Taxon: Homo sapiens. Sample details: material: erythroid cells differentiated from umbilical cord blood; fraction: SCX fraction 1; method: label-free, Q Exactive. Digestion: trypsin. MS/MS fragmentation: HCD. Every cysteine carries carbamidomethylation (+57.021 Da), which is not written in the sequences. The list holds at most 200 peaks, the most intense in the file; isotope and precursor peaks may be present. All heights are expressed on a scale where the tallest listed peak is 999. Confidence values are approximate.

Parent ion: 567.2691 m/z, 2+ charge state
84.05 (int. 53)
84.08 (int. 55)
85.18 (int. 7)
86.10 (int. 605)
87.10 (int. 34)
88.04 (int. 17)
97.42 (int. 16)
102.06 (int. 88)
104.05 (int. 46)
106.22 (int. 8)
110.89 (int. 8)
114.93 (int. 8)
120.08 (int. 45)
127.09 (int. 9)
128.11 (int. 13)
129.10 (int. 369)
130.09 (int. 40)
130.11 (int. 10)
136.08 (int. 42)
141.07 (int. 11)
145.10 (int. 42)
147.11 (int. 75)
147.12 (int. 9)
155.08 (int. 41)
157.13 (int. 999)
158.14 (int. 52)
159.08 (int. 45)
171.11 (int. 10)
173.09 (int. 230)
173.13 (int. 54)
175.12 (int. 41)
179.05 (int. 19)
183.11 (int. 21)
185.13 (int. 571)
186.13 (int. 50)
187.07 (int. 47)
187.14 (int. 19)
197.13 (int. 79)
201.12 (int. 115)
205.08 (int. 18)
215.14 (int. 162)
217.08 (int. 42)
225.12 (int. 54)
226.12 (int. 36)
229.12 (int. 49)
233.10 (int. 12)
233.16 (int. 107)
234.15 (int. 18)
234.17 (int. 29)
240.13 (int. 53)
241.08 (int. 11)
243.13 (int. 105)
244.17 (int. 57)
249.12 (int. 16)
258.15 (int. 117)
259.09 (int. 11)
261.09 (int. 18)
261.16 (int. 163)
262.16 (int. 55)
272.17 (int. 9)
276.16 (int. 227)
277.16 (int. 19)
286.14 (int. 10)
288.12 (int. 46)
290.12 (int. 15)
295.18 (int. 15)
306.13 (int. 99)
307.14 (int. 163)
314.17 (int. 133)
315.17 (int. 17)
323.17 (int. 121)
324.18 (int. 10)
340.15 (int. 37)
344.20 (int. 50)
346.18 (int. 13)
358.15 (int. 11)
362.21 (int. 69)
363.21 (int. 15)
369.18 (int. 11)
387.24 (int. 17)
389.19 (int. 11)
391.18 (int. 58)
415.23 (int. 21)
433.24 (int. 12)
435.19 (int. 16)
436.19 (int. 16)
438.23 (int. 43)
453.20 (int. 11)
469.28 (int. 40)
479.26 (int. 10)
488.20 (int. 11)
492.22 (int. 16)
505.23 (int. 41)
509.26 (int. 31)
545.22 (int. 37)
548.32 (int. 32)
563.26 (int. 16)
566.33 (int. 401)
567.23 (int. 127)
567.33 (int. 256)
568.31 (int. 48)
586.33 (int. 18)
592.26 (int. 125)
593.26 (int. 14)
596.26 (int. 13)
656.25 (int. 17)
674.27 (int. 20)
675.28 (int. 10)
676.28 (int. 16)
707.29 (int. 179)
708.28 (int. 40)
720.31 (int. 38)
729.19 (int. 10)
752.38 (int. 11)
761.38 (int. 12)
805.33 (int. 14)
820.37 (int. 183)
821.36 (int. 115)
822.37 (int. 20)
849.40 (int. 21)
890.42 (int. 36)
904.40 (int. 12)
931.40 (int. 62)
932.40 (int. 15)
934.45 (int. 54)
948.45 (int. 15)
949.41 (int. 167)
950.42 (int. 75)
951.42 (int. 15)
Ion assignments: y1 +K (147.11), y2 +E (276.16), y3 +N[+0.9840] (391.18), y4 +N (505.23), y5 +S (592.26), y6 +D (707.29), y7 +L (820.37), y8 +E (949.41), b2 +AL (185.13), b3 +E (314.17), y1-H2O (129.10), y1-NH3 (130.09), y2-H2O (258.15), y4-NH3 (488.20), y5-NH3^2 (288.12), y8-H2O (931.40), a2 (157.13), internal-LD-CO (201.12), internal-LE-CO (215.14), internal-LE-H2O (225.12), internal-LD (229.12), internal-LE (243.13), immonium E-H2O (84.05), immonium K-NH3 (84.08), immonium L/I (86.10), immonium D (88.04), immonium E (102.06), immonium L/I+i (87.10), y1-H2O+i (130.11), a2+i (158.14), b2+i (186.13), y2+i (277.16), b3+i (315.17), y5+i (593.26), y7+i (821.36), y7+2i (822.37), y8-H2O+i (932.40), y8+i (950.42), y8+2i (951.42)
Best candidate: ALELDSNN[+0.9840]EK (confidence 98%)
Modified residues: deamidation on N8 | Protein's organism: Homo sapiens | Residues whose order the peaks leave open: A1-L2